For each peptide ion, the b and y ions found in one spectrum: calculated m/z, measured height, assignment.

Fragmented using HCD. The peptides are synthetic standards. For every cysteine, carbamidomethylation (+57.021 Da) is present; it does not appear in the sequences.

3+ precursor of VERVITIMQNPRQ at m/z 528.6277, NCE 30
[
147.076 | 21 "y1"
200.619 | 6 "y3(2+)"
229.118 | 3 "b2"
257.640 | 2 "y4(2+)"
299.190 | 2 "b5(2+)"
303.178 | 4 "y2"
321.670 | 5 "y5(2+)"
349.713 | 12 "b6(2+)"
385.219 | 4 "b3"
387.190 | 10 "y6(2+)"
400.230 | 71 "y3"
406.255 | 5 "b7(2+)"
443.732 | 1 "y7(2+)"
471.776 | 2 "b8(2+)"
484.288 | 6 "b4"
514.273 | 82 "y4"
535.805 | 1 "b9(2+)"
592.826 | 2 "b10(2+)"
597.372 | 16 "b5"
642.332 | 100 "y5"
678.382 | 2 "y11(2+)"
698.420 | 68 "b6"
719.403 | 7 "b12(2+)"
742.904 | 3 "y12(2+)"
773.372 | 61 "y6"
811.504 | 81 "b7"
886.456 | 7 "y7"
942.544 | 24 "b8"
987.504 | 3 "y8"
1070.603 | 5 "b9"
]

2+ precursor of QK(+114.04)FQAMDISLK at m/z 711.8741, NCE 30
[
147.113 | 34 "y1"
260.197 | 23 "y2"
347.229 | 54 "y3"
371.204 | 13 "b2"
460.313 | 35 "y4"
518.272 | 15 "b3"
575.340 | 34 "y5"
646.331 | 28 "b4"
647.845 | 8 "y10(2+)"
706.380 | 30 "y6"
777.417 | 61 "y7"
905.476 | 41 "y8"
963.435 | 5 "b7"
1052.544 | 100 "y9"
]

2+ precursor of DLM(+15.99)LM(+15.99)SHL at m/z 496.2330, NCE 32
[
132.102 | 32 "y1"
229.118 | 46 "b2"
269.161 | 49 "y2"
356.193 | 58 "y3"
376.154 | 43 "b3"
382.177 | 19 "y6(2+)"
438.720 | 8 "y7(2+)"
489.238 | 4 "b4"
503.228 | 57 "y4"
616.312 | 100 "y5"
763.348 | 82 "y6"
]

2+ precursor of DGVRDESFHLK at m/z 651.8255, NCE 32
[
147.113 | 18 "y1"
260.197 | 36 "y2"
272.124 | 1 "b3"
397.256 | 12 "y3"
428.225 | 3 "b4"
522.231 | 100 "b9(2+)"
543.252 | 6 "b5"
544.324 | 2 "y4"
578.773 | 21 "b10(2+)"
594.312 | 79 "y10(2+)"
631.356 | 3 "y5"
672.295 | 5 "b6"
759.327 | 8 "b7"
760.399 | 2 "y6"
875.426 | 3 "y7"
906.395 | 80 "b8"
1043.454 | 30 "b9"
1156.538 | 4 "b10"
]

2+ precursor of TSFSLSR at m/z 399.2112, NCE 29
[
175.119 | 14 "y1"
189.087 | 20 "b2"
262.151 | 8 "y2"
305.171 | 3 "y5(2+)"
375.235 | 20 "y3"
462.267 | 84 "y4"
609.336 | 100 "y5"
696.367 | 36 "y6"
]

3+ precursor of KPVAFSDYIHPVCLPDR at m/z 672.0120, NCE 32
[
175.119 | 20 "y1"
226.155 | 8 "b2"
325.223 | 7 "b3"
387.199 | 14 "y3"
396.261 | 5 "b4"
428.721 | 10 "y7(2+)"
497.250 | 15 "y8(2+)"
500.283 | 7 "y4"
543.329 | 3 "b5"
579.801 | 7 "b10(2+)"
635.324 | 6 "y10(2+)"
660.313 | 21 "y5"
677.861 | 1 "b12(2+)"
692.838 | 2 "y11(2+)"
736.354 | 8 "y12(2+)"
745.388 | 7 "b7"
757.877 | 1 "b13(2+)"
759.382 | 7 "y6"
809.888 | 10 "y13(2+)"
814.419 | 1 "b14(2+)"
845.406 | 24 "y14(2+)"
856.435 | 100 "y7"
894.941 | 10 "y15(2+)"
908.451 | 10 "b8"
920.459 | 1 "b16(2+)"
943.467 | 16 "y16(2+)"
993.493 | 24 "y8"
1021.535 | 17 "b9"
1106.578 | 5 "y9"
1158.594 | 4 "b10"
1269.641 | 2 "y10"
1384.668 | 2 "y11"
1471.700 | 3 "y12"
1618.768 | 1 "y13"
1689.805 | 1 "y14"
]